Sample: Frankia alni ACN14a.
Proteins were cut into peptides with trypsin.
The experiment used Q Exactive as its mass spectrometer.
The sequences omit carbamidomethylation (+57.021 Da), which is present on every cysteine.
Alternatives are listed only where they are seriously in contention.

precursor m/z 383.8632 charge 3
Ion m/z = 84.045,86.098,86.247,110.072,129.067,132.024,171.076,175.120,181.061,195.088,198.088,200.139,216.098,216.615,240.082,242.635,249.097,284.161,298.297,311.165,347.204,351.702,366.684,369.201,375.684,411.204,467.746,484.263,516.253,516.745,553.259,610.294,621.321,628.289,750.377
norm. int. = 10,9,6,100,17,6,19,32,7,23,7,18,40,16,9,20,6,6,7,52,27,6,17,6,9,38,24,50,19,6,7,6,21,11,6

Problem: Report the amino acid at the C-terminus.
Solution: It is arginine (R).

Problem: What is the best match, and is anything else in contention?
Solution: TNLAEHHTAR
Conf.: 0.99

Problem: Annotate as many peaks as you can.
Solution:
  84.045 imm. E-H2O
  86.098 imm. L/I
  110.072 imm. H
  175.120 y1
  198.088 b2-H2O
  216.098 b2
  242.635 y4 2+
  311.165 y5 2+
  347.204 y3
  366.684 y6-H2O 2+
  375.684 y6 2+
  411.204 y7 2+
  467.746 y8 2+
  484.263 y4
  516.253 y9-NH3 2+
  621.321 y5

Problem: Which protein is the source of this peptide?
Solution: Methyltransferase (FRAAL3635, Q0RJN4), residues 258 to 267.

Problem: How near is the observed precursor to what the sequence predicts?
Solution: The calculated m/z comes out at 383.8635, for an error of -0.8 ppm.

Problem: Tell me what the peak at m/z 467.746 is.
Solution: The ion at m/z 467.746 is y8 2+, corresponding to the last 8 residues (LAEHHTAR), charge 2+.

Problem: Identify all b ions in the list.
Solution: b2.